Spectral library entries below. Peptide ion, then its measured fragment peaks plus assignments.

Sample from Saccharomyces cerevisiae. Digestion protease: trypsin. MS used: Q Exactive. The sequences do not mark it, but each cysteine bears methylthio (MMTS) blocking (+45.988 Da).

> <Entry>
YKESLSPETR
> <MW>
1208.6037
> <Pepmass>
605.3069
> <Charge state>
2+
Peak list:
84.081/23 <immonium K-NH3> | 86.097/31 <immonium L/I> | 129.102/100 | 131.364/4 | 133.557/4
136.076/7 <immonium Y> | 143.116/4 | 247.144/4 | 276.165/19 <y2> | 292.165/16 <b2>
322.161/8 | 370.688/29 | 421.209/14 <b3> | 431.235/7 | 502.263/6 <y4>
523.773/8 <y9++> | 589.290/22 <y5> | 621.312/4 <b5> | 643.314/28 | 702.376/15 <y6>
740.366/14 | 789.408/40 <y7> | 900.435/13 <y8-H2O> | 918.450/83 <y8>
Certainty: confident